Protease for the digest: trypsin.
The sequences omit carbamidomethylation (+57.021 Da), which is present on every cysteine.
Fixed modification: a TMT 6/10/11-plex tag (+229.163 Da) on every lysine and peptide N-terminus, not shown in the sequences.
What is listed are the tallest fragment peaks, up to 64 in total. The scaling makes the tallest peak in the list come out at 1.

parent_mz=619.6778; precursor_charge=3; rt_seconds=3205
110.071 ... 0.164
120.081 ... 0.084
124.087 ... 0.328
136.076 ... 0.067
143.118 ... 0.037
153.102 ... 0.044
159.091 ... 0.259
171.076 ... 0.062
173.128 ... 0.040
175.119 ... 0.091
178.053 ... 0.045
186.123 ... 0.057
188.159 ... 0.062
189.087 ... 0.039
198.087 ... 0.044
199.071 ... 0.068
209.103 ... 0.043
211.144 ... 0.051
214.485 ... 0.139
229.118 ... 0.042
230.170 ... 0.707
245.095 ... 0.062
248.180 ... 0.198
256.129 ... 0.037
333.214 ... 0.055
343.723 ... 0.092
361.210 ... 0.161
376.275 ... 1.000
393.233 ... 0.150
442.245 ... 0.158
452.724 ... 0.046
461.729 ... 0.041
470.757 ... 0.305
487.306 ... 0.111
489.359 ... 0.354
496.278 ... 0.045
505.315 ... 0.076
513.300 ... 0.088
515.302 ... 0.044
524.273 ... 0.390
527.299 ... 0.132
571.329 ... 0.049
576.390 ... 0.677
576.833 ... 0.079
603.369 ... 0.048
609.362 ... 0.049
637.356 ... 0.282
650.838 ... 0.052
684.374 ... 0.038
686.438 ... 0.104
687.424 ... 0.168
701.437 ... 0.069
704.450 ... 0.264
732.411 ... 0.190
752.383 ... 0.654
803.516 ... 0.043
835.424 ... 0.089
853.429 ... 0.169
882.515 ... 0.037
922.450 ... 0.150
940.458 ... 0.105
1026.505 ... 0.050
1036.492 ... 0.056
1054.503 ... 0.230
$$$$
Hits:
#1 MYLDTSNVQSLK, 0.99
Modifications: only the fixed ones; Elemental formula: C76[13C]8H139N17[15N]2O25S; Theoretical neutral mass: 1856.0119 Da; Mass error: -0.2 ppm; Matched intensity: 63%; Bonds covered: 11 of 11; Neutral mass: 1856.012 Da
Peak labels: 376.28 = y1; 489.36 = y2; 576.39 = y3; 704.45 = y4; 803.52 = y5; 361.21 = b1; 524.27 = b2; 637.36 = b3; 752.38 = b4; 853.43 = b5; 940.46 = b6; 1054.50 = b7; 686.44 = y4-H2O; 687.42 = y4-NH3; 343.72 = y4-H2O++; 835.42 = b5-H2O; 922.45 = b6-H2O; 1036.49 = b7-H2O; 333.21 = a1; 496.28 = a2; 609.36 = a3; 1026.51 = a7; 171.08 = TS-H2O internal; 189.09 = TS internal; 229.12 = LD internal; 136.08 = imm Y; 230.17 = intact tag